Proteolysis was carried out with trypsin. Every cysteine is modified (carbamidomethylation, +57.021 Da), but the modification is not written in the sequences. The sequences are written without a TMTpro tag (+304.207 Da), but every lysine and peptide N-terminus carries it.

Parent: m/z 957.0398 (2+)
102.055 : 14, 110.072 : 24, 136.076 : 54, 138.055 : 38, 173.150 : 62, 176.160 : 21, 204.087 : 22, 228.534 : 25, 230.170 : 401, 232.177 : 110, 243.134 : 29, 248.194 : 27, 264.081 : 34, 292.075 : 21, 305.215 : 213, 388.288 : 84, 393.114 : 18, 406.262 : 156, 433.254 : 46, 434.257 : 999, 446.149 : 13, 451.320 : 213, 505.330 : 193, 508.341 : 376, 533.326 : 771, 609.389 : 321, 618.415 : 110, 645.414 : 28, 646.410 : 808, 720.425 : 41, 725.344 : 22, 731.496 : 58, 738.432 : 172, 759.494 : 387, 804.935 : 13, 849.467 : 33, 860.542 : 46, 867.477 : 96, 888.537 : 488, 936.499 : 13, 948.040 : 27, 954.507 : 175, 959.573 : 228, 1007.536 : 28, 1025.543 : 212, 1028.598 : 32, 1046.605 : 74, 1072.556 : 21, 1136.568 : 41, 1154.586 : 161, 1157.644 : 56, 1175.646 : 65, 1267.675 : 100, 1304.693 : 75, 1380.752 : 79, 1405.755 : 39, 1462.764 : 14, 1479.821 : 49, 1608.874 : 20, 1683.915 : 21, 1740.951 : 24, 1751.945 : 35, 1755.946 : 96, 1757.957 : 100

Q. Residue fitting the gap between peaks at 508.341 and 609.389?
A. A difference of 101.048 is observed; it matches threonine (T), residue mass 101.048.

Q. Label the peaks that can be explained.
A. 451.32 [y1+], 508.34 [y2+], 609.39 [y3+], 738.43 [y4+], 867.48 [y5+], 954.51 [y6+], 1025.54 [y7+], 1154.59 [y8+], 1267.68 [y9+], 1380.75 [y10+], 1479.82 [y11+], 434.26 [b1+], 533.33 [b2+], 646.41 [b3+], 759.49 [b4+], 888.54 [b5+], 959.57 [b6+], 1046.61 [b7+], 1175.65 [b8+], 1304.69 [b9+], 1462.76 [b11+], 720.43 [y4-H2O+], 849.47 [y5-H2O+], 936.50 [y6-H2O+], 1007.54 [y7-H2O+], 1136.57 [y8-H2O+], 1028.60 [b7-H2O+], 1157.64 [b8-H2O+], 406.26 [a1+], 505.33 [a2+], 618.42 [a3+], 731.50 [a4+], 860.54 [a5+], 948.04 [precursor-H2O++], 243.13 [internal LE], 102.06 [E immonium], 305.22 [cleaved tag]

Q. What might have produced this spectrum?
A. EVLLEASEETGK (99%)